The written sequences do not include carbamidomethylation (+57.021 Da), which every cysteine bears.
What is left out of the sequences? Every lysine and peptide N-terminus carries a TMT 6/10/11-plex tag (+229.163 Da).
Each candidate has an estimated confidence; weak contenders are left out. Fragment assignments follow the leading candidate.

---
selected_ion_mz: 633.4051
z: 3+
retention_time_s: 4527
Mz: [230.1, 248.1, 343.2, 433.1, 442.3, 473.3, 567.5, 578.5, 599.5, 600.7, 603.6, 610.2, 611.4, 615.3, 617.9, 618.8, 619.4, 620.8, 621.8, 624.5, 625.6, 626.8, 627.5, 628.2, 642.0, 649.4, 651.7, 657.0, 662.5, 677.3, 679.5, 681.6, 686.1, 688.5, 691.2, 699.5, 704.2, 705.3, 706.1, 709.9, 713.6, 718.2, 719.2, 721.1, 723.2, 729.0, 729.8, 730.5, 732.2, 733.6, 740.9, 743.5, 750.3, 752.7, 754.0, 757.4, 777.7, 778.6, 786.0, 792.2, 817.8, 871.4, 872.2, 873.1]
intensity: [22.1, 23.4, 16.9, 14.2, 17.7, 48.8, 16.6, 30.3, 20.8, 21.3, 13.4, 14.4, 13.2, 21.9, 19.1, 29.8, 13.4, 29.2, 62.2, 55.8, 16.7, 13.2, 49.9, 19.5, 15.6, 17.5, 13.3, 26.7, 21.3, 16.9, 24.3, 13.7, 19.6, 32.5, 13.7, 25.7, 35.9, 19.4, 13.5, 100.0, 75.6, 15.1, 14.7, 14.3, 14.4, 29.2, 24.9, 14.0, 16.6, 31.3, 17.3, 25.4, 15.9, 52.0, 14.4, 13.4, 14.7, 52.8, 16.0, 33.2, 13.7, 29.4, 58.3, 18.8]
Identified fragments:
473.3	y2+ +PK
578.5	y6++
621.8	y7++ +S
729.0	y9++ +TI
778.6	y10++ +V
343.2	b1+ +L
442.3	b2+ +V
743.5	b5+ +TIS
713.6	b9++
627.5	prec-H2O+++
Top hit: LVTISPNNKPK, 90%
Formula: C78[13C]12H155N18[15N]3O22
Calculated monoisotopic mass: 1897.1969 Da
Cleavages seen: 5 of 10

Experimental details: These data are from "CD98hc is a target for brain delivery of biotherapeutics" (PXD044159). Sample source (organism): Homo sapiens. The protein sample was treated with trypsin for digestion. MS/MS on Orbitrap Fusion, fragmentation by CID. Fragments were measured at unit resolution, so match them within 0.5 m/z.